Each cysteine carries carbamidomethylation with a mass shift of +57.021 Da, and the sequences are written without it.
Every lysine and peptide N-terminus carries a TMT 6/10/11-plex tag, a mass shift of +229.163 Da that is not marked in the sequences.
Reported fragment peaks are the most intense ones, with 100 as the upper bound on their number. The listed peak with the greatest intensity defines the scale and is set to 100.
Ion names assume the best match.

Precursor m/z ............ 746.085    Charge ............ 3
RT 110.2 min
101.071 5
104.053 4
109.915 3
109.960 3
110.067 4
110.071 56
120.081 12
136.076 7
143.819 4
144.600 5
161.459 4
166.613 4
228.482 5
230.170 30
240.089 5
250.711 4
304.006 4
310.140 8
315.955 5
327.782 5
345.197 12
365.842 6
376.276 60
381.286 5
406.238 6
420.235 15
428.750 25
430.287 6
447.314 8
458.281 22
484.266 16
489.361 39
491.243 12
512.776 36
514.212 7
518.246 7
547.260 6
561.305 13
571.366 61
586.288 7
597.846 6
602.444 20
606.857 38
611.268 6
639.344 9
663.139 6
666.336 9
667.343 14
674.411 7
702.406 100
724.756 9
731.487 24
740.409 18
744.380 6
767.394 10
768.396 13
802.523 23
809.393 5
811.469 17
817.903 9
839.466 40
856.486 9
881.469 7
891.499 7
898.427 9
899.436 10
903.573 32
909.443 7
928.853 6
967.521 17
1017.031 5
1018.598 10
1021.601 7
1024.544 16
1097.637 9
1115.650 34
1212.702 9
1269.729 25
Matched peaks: y1 +K (376.28) | y2 +I (489.36) | y3 +I (602.44) | y4 +E (731.49) | y5 +A (802.52) | y6 +T (903.57) | y7 +D (1018.60) | y8 +P (1115.65) | y9 +P (1212.70) | y9++ (606.86) | y10 +G (1269.73) | b1 +D (345.20) | b2 +L (458.28) | b3 +L (571.37) | b4 +M (702.41) | b5 +H (839.47) | b5++ (420.24) | b6 +Q (967.52) | b6++ (484.27) | b7 +G (1024.54) | b7++ (512.78) | b8++ +P (561.31) | b10++ +PD (667.34) | b13++ +TAE (817.90) | y8-H2O (1097.64) | y9-H2O++ (597.85) | y14-NH3++ (881.47) | b12-H2O++ (744.38) | b13-NH3++ (809.39) | a2 (430.29) | a4 (674.41) | a5 (811.47) | parent-NH3+++ (740.41) | int. PPD (310.14) | int. PDTAE (514.21) | int. PPDTAE (611.27) | immonium Q (101.07) | immonium M (104.05) | immonium H (110.07) | tag ion (230.17)
Proposed peptides:
* DLLMHQGPPDTAEIIK: 0.99
Monoisotopic mass: 2235.2339 Da | Backbone bonds with an ion: 15 of 15 | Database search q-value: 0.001 | Neutral mass: 2235.233 Da | Cleavage: one end was not made by the enzyme | Residues whose order the peaks leave open: none

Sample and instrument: The analysed material came from Felis catus. Sample conditions: material: kidney medulla. The protein sample was treated with trypsin for digestion. What were the spectra measured on? Orbitrap Fusion Lumos.